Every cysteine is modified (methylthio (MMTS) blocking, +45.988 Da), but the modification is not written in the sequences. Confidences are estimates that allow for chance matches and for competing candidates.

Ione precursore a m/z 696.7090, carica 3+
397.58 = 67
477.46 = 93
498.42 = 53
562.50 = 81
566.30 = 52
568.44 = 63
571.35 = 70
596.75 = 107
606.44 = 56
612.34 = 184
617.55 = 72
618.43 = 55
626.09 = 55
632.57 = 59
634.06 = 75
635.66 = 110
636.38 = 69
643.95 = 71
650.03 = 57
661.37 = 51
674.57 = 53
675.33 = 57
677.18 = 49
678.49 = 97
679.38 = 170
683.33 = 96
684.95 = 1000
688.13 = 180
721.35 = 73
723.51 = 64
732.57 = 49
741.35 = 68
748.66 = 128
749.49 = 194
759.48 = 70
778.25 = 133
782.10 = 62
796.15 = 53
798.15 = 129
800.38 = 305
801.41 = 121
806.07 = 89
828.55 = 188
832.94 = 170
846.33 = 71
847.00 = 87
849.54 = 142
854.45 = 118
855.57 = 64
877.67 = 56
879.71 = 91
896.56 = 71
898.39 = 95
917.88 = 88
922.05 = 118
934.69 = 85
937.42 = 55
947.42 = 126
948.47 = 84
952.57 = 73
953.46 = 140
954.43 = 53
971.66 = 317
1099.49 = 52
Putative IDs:
1. LALVTGGEIVSTFDNPDLVK - 99%
Molecular formula: C94H154N22O31; Monoisotopic mass: 2087.1150 Da; Share of listed intensity explained: 30%; Bond coverage: 11 of 19; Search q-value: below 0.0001; Source protein: T-complex protein 1 subunit beta (BEMITA_LOCUS2601, A0A7S5HFZ9); Residues: 322-341; Protein's organism: Bemisia tabaci
Peak annotations:
397.58 = 67 = ?
477.46 = 93 = b(10)(2+)
498.42 = 53 = b(5)
562.50 = 81 = b(12)-H2O(2+)
566.30 = 52 = ?
568.44 = 63 = y(10)(2+)
571.35 = 70 = ?
596.75 = 107 = ?
606.44 = 56 = ?
612.34 = 184 = b(7)
617.55 = 72 = ?
618.43 = 55 = ?
626.09 = 55 = ?
632.57 = 59 = ?
634.06 = 75 = ?
635.66 = 110 = ?
636.38 = 69 = ?
643.95 = 71 = ?
650.03 = 57 = ?
661.37 = 51 = ?
674.57 = 53 = ?
675.33 = 57 = ?
677.18 = 49 = ?
678.49 = 97 = ?
679.38 = 170 = ?
683.33 = 96 = ?
684.95 = 1000 = ?
688.13 = 180 = ?
721.35 = 73 = ?
723.51 = 64 = ?
732.57 = 49 = ?
741.35 = 68 = b(8)
748.66 = 128 = ?
749.49 = 194 = ?
759.48 = 70 = ?
778.25 = 133 = ?
782.10 = 62 = ?
796.15 = 53 = ?
798.15 = 129 = ?
800.38 = 305 = y(7)
801.41 = 121 = y(7)+i
806.07 = 89 = ?
828.55 = 188 = ?
832.94 = 170 = ?
846.33 = 71 = y(16)(2+)
847.00 = 87 = ?
849.54 = 142 = ?
854.45 = 118 = b(9)
855.57 = 64 = b(9)+i
877.67 = 56 = ?
879.71 = 91 = ?
896.56 = 71 = ?
898.39 = 95 = ?
917.88 = 88 = ?
922.05 = 118 = b(18)(2+)
934.69 = 85 = ?
937.42 = 55 = ?
947.42 = 126 = y(8)
948.47 = 84 = y(8)+i
952.57 = 73 = y(18)(2+)
953.46 = 140 = b(10)
954.43 = 53 = b(10)+i
971.66 = 317 = b(19)(2+)
1099.49 = 52 = ?

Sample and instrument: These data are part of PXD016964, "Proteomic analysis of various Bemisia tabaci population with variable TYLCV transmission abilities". Material from Bemisia tabaci was analysed. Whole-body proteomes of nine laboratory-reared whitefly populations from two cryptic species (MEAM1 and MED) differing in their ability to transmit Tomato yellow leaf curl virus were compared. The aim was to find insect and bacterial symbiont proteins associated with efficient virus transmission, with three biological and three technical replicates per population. Adults ground in liquid nitrogen, TCA-acetone precipitation, urea solubilisation, DTT reduction, MMTS blocking, trypsin digestion, SPE desalting; nanoLC C18 on LTQ Orbitrap Velos, top-10 DDA, triplicate injections with blanks. Sample details: material: whole adult insects; medium: cotton seedlings. Protein digestion was performed with trypsin. MS instrument: LTQ Orbitrap Velos. MS2 resolution: low (0.5 m/z tolerance).